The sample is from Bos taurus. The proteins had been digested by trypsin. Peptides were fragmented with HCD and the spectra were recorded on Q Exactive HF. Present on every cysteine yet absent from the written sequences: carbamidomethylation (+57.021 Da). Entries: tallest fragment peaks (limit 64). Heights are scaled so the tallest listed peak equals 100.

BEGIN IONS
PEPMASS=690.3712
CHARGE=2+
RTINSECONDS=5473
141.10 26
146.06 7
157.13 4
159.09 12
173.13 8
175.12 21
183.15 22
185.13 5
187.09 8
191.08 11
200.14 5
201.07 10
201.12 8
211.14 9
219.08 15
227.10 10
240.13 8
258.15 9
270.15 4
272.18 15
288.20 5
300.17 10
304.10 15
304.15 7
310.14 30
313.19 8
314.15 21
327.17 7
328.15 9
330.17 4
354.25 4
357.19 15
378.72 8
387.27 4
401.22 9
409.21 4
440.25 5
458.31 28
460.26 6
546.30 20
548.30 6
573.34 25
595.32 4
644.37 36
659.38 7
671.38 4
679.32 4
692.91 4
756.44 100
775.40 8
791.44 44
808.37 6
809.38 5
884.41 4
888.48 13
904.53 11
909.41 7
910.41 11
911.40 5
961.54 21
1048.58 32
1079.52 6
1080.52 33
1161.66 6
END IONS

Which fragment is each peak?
[(175.12, "y1 +R"), (288.20, "y2 +L"), (387.27, "y3 +V"), (458.31, "y4 +A"), (573.34, "y5 +N[Deamidated]"), (644.37, "y6 +A"), (791.44, "y7 +F"), (904.53, "y8 +L"), (961.54, "y9 +G"), (1048.58, "y10 +S"), (1161.66, "y11 +L"), (219.08, "b2 +MS"), (201.07, "b2-18"), (314.15, "b3-18"), (191.08, "a2"), (240.13, "internal LSG-18"), (258.15, "internal LSG")]

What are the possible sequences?
MSLSGLFAN[Deamidated]AVLR
Conf.: 0.99

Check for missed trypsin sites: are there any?
No.

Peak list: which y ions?
y1, y2, y3, y4, y5, y6, y7, y8, y9, y10 and y11.

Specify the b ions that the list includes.
b2.